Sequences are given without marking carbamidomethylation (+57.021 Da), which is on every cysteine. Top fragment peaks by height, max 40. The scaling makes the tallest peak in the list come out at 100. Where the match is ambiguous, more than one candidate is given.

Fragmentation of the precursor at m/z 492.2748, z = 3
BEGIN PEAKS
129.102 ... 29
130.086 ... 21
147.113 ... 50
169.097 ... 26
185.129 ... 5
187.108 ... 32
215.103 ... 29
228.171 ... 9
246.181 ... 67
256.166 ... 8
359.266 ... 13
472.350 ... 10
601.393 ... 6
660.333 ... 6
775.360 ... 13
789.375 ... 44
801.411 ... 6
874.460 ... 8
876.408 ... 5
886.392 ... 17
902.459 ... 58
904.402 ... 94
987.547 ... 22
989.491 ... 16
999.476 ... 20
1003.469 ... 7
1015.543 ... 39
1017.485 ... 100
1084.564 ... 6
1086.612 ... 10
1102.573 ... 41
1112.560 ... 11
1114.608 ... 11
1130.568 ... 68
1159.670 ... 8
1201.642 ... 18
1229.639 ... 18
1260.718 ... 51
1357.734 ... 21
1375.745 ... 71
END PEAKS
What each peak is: {"147.113": "y1", "246.181": "y2", "359.266": "y3", "472.350": "y4", "601.393": "y5", "1159.670": "y10", "1260.718": "y11", "1375.745": "y12", "215.103": "b2", "1003.469": "b9", "1229.639": "b11", "129.102": "y1-H2O", "130.086": "y1-NH3", "228.171": "y2-H2O", "1357.734": "y12-H2O", "187.108": "a2", "1201.642": "a11"}
Candidates:
1. VDTTRATEELIVK (99%)
Mods: none | Error: -0.9 ppm | Backbone bonds with an ion: 8 of 12 | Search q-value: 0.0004 | Source protein: Synaptonemal complex protein 4 (syp-4, Q9N5K3) | Position in protein: 142-154 | Species: Caenorhabditis elegans | Neutral mass: 1473.803 Da | Cleavage: one end was not made by the enzyme | Residues the ladder does not order: T4-E8

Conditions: The specimen is from Caenorhabditis elegans. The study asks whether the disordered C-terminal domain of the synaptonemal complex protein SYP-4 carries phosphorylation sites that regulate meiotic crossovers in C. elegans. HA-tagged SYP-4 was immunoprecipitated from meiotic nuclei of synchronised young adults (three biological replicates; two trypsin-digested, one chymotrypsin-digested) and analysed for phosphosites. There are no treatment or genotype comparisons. Experimental condition: strain: syp-4::ha(ie29); gfp::cosa-1(meIs8); genotype: HA-tagged SYP-4, GFP-tagged COSA-1; material: meiotic nuclei from germline; time: young adult (48 hours after L1); medium: peptone-enriched nematode growth medium with E. coli OP50; treatment: bait: anti-HA antibody (SYP-4::HA); extract: anti-HA immunoprecipitation, in-gel digestion. Proteins were digested with chymotrypsin.